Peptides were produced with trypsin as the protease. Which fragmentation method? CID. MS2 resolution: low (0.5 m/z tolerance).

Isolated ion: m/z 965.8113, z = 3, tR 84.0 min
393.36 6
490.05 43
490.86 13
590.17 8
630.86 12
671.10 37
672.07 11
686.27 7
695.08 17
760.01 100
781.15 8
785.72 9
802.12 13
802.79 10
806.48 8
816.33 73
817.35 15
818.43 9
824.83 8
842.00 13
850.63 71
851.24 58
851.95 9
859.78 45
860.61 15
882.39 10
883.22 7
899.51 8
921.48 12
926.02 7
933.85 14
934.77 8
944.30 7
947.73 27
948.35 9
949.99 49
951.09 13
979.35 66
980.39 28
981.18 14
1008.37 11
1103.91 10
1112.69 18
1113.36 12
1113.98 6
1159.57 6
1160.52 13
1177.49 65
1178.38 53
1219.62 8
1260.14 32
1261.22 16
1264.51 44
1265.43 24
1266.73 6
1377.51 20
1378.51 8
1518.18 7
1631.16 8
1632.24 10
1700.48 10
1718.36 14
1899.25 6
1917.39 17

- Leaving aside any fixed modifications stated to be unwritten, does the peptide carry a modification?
  Yes: a TMT 6/10/11-plex tag on the N-terminus, carbamidomethylation on C5 and a TMT 6/10/11-plex tag on K22.

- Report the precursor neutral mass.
  M = (m/z − 1.00728) × 3 = 2894.412 Da.

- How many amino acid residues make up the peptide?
  It contains 22 residues.

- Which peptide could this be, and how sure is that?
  {"(+229.16)-SNSQC(+57.02)DSHDEEISPTPPNPVVK(+229.16)": 0.99}

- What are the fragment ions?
  y4 = 671.10, y5++ = 393.36, y6 = 882.39, y7 = 979.35, y9 = 1177.49, y10 = 1264.51, y11 = 1377.51, y15++ = 944.30, b7 = 1008.37, b9 = 1260.14, b9++ = 630.86, b10++ = 695.08, b11 = 1518.18, b11++ = 760.01, b12++ = 816.33, b13 = 1718.36, b13++ = 859.78, b18++ = 1112.69, y9-H2O = 1159.57, b13-H2O = 1700.48, b13-H2O++ = 850.63, b18-H2O++ = 1103.91, a3 = 490.05, b14-H2O++ or b14-NH3++ = 899.51, b15-H2O++ or b15-NH3++ = 949.99, y4 isotope = 672.07, y6 isotope = 883.22, y7 isotope = 980.39, y9 isotope = 1178.38, b9 isotope = 1261.22, y10 isotope = 1265.43, y11 isotope = 1378.51